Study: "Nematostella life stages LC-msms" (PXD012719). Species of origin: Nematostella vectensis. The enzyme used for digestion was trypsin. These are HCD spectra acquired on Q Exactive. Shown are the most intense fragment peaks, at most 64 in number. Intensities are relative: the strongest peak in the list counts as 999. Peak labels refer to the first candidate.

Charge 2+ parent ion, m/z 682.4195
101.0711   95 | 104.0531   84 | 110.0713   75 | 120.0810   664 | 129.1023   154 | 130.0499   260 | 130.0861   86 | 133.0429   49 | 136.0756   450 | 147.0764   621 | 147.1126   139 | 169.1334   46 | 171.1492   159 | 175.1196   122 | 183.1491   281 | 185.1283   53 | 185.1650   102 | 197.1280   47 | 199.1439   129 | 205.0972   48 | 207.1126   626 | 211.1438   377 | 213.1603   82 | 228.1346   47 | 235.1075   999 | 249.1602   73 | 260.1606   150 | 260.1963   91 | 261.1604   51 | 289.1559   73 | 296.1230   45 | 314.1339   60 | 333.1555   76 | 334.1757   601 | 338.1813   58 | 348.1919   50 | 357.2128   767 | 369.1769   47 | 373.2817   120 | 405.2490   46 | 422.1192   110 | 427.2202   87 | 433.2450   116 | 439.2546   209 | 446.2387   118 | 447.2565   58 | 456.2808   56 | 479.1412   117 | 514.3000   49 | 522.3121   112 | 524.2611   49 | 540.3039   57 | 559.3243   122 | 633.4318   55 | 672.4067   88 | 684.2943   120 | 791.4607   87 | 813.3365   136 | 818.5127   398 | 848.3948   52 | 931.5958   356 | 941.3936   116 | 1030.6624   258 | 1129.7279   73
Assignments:
immonium Q 101.0711
immonium F 120.0810
y1-H2O 129.1023
y1-NH3 130.0861
immonium Y 136.0756
y1 147.1126
internal-VV-CO 171.1492
internal-VL-CO 185.1650
internal-VV 199.1439
a2 207.1126
internal-VL 213.1603
b2 235.1075
y2 260.1963
internal-FL 261.1604
internal-GQF 333.1555
b3 334.1757
y3 373.2817
a4 405.2490
b4 433.2450
internal-LGQF 446.2387
y5 633.4318
y7 818.5127
y8 931.5958
y9 1030.6624
y10 1129.7279
Peptide: AYVVLGQFLLLK, probability 99%
Precursor error: -2.2 ppm | Explained intensity: 54% | Bonds covered: 8 of 11 | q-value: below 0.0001 | Organism: Nematostella vectensis | Precursor neutral mass: 1362.824 Da